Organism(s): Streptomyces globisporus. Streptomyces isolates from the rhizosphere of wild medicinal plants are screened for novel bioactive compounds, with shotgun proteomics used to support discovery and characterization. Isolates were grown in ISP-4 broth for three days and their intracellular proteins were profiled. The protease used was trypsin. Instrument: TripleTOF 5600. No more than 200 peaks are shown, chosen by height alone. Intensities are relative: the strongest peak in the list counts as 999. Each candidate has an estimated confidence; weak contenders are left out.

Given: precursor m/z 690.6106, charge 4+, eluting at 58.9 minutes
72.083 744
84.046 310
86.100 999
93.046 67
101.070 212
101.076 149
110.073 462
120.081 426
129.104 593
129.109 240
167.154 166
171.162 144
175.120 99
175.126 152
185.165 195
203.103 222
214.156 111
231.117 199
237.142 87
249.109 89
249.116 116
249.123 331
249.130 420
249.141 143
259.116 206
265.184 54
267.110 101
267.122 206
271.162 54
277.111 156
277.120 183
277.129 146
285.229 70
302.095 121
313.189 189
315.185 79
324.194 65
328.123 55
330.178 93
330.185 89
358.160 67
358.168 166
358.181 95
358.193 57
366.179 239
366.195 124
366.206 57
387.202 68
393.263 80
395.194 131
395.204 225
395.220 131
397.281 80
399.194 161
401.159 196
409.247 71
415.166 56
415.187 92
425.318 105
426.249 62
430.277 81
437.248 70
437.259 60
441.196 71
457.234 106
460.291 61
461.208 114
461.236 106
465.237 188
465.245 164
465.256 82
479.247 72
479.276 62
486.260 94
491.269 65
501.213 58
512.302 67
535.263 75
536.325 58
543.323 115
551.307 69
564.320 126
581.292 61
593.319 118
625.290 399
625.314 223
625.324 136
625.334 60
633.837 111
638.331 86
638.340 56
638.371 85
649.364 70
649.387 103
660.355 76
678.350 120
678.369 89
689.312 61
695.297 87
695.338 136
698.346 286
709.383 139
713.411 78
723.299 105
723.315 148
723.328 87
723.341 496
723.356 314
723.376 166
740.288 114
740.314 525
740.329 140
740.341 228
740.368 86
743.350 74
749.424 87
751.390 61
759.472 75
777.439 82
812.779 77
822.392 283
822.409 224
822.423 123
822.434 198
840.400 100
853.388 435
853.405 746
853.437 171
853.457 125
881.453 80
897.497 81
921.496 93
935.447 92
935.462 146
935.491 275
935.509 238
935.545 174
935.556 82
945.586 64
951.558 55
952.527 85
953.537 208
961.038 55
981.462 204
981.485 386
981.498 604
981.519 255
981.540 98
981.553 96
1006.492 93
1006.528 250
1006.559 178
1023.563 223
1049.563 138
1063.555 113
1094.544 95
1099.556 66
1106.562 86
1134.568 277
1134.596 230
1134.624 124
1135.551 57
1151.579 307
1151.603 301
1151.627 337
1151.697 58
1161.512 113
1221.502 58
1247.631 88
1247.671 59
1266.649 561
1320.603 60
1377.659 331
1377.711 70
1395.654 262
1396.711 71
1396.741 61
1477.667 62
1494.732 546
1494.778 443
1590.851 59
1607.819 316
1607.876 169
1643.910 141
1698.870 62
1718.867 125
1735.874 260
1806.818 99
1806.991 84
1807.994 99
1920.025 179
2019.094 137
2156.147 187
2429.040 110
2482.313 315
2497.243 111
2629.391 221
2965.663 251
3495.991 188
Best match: EFVVEHVLAQLVEDGIKLDTEGYR
Probability: 99%
Other possibilities: none
Mods: none; Formula: C124H195N31O40; Calculated mass: 2758.4178 Da; Intensity explained: 35%; Cleavages seen: 16 of 23; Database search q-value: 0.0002; Protein match: S-adenosylmethionine synthase (metK, A0ABN8V6U5); Residues the ladder does not order: E1-F2, V3-E5, L8-A9, G15-I16, T20-E21, G22-Y23
Labelled peaks:
175.120 → y1+ +R
395.204 → y3+ +GY
625.290 → y5+ +TE
740.314 → y6+ +D
853.405 → y7+ +L
981.498 → y8+ +K
1151.603 → y10+ +GI
1266.649 → y11+ +D
1395.654 → y12+ +E
698.346 → y12++
1494.732 → y13+ +V
1607.819 → y14+ +L
1735.874 → y15+ +Q
1920.025 → y17+ +LA
2019.094 → y18+ +V
2156.147 → y19+ +H
277.120 → b2+ +EF
723.299 → y6-NH3+
1134.568 → y10-NH3+
625.314 → y11-NH3++
1377.659 → y12-H2O+
1718.867 → y15-NH3+
358.181 → b3-H2O+
723.341 → b6-H2O+
822.409 → b7-H2O+
935.491 → b8-H2O+
1006.528 → b9-H2O+
1134.596 → b10-H2O+
1247.671 → b11-H2O+
881.453 → b16-NH3++
249.123 → a2+
267.110 → internal EH
313.189 → internal LAQ
366.179 → internal VEH
465.245 → internal VVEH
72.083 → immonium V
101.070 → immonium Q
110.073 → immonium H
120.081 → immonium F